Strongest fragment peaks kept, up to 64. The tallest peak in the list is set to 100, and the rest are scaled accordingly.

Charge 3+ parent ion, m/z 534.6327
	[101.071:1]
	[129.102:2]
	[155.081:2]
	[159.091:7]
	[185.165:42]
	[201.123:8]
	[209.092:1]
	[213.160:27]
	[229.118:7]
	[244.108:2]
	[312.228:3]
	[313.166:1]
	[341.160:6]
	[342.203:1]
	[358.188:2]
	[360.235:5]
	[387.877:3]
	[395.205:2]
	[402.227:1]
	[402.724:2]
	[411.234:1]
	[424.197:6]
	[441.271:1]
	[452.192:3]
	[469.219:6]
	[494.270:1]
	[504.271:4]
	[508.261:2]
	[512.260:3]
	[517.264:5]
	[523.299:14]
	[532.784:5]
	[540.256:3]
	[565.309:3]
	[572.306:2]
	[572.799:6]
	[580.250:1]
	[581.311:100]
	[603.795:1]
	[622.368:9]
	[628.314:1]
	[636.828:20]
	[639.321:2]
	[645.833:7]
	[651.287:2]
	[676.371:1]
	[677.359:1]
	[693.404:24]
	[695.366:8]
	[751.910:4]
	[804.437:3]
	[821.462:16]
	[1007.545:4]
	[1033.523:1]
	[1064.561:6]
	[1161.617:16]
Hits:
#1 VLVEPGWQAVYGRK 99%
Mods: none
Molecular formula: C75H116N20O19
Matched intensity: 90%
Bonds covered: 11 of 13
From protein: DNA topoisomerase (Amuc_0898, B2UQJ6)
Location: 451-464
Explained peaks: y3 +GRK at 360.235, y4 +Y at 523.299, y5 +V at 622.368, y6 +A at 693.404, y7 +Q at 821.462, y7++ at 411.234, y8 +W at 1007.545, y8++ at 504.271, y9 +G at 1064.561, y9++ at 532.784, y10 +P at 1161.617, y10++ at 581.311, y11++ +E at 645.833, y12++ +V at 695.366, y13++ +L at 751.910, b2 +VL at 213.160, b3 +V at 312.228, b4 +E at 441.271, y1-H2O at 129.102, y6-NH3 at 676.371, y7-NH3 at 804.437, y7-NH3++ at 402.724, y10-NH3++ at 572.799, y11-H2O++ at 636.828, a2 at 185.165, int(PG) at 155.081, int(VE-CO) at 201.123, int(VE) at 229.118, int(GW) at 244.108, int(PGW) at 341.160, int(LVE) at 342.203, int(PGWQ) at 469.219, int(PGWQA) at 540.256, int(PGWQAV) at 639.321, imm(Q) at 101.071, imm(W) at 159.091

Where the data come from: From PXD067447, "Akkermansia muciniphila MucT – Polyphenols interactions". The sample derives from Akkermansia muciniphila ATCC BAA-835. Experimental condition: strain: MucT (ATCC BAA-835); material: cells; medium: basal medium; treatment: vehicle control; time: 12 h. Proteins were cut into peptides with trypsin. Fragmentation: HCD; instrument: Orbitrap Exploris 480.